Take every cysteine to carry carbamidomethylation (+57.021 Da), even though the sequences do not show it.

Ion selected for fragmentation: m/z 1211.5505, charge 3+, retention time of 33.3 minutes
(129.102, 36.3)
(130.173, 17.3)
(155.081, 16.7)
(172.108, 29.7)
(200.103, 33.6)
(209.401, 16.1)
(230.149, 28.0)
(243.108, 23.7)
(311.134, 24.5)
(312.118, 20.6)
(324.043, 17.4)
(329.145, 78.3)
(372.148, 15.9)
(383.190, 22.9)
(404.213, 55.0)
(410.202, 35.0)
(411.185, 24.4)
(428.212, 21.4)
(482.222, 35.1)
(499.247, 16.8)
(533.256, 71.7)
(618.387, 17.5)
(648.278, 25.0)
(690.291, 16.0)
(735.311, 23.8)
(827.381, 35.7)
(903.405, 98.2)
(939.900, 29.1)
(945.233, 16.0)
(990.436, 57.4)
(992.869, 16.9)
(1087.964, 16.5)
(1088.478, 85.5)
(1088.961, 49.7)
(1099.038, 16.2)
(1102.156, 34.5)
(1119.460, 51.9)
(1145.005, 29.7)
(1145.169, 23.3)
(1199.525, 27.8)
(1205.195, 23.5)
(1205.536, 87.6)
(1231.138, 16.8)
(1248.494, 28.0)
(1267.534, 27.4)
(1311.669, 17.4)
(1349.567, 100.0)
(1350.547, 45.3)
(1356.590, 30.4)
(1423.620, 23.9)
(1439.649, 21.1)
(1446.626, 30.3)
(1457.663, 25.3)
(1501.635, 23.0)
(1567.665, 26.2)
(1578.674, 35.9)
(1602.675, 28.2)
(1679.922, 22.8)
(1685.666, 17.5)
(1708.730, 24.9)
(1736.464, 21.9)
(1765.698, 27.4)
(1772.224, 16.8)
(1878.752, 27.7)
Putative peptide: QAEVANQETKEDLPAENGETKTEESPASDEAGEK as its M+1 isotope, 50%; or QAEVAN[Deamidated]QETKEDLPAENGETKTEESPASDEAGEK, 20%; or QAEVANQ[Deamidated]ETKEDLPAENGETKTEESPASDEAGEK, 15%
Protein's organism: Homo sapiens; Measured neutral mass: 3631.630 Da (M+1 peak)
Ion assignments, assuming the first:
(129.102, 36.3) y1-H2O
(130.173, 17.3) ?
(155.081, 16.7) ?
(172.108, 29.7) a2
(200.103, 33.6) b2
(209.401, 16.1) ?
(230.149, 28.0) internal-TK
(243.108, 23.7) internal-NQ
(311.134, 24.5) b3-H2O
(312.118, 20.6) b3-NH3
(324.043, 17.4) ?
(329.145, 78.3) b3
(372.148, 15.9) internal-NQE
(383.190, 22.9) ?
(404.213, 55.0) y4
(410.202, 35.0) b4-H2O
(411.185, 24.4) b4-NH3
(428.212, 21.4) b4
(482.222, 35.1) b5-NH3
(499.247, 16.8) b5
(533.256, 71.7) y5
(618.387, 17.5) ?
(648.278, 25.0) y6
(690.291, 16.0) ?
(735.311, 23.8) y7
(827.381, 35.7) ?
(903.405, 98.2) y9
(939.900, 29.1) y18^2+
(945.233, 16.0) ?
(990.436, 57.4) y10
(992.869, 16.9) ?
(1087.964, 16.5) ?
(1088.478, 85.5) y21^2+
(1088.961, 49.7) ?
(1099.038, 16.2) ?
(1102.156, 34.5) ?
(1119.460, 51.9) ?
(1145.005, 29.7) y22^2+
(1145.169, 23.3) ?
(1199.525, 27.8) ?
(1205.195, 23.5) prec-H2O^3+
(1205.536, 87.6) prec-NH3^3+
(1231.138, 16.8) ?
(1248.494, 28.0) ?
(1267.534, 27.4) ?
(1311.669, 17.4) ?
(1349.567, 100.0) y13
(1350.547, 45.3) ?
(1356.590, 30.4) b25-NH3^2+
(1423.620, 23.9) ?
(1439.649, 21.1) b13-NH3
(1446.626, 30.3) ?
(1457.663, 25.3) ?
(1501.635, 23.0) ?
(1567.665, 26.2) ?
(1578.674, 35.9) ?
(1602.675, 28.2) ?
(1679.922, 22.8) ?
(1685.666, 17.5) ?
(1708.730, 24.9) ?
(1736.464, 21.9) ?
(1765.698, 27.4) ?
(1772.224, 16.8) ?
(1878.752, 27.7) ?

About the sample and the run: The sample analysed here came from Homo sapiens. The sample: clinical group: histologically normal; time: adult; material: retina; extract: basic reversed-phase peptide fractionation; method: basic reversed-phase fractionation, LTQ Orbitrap Elite; fraction: 08. Proteins were proteolysed with trypsin. Fragmentation type: HCD.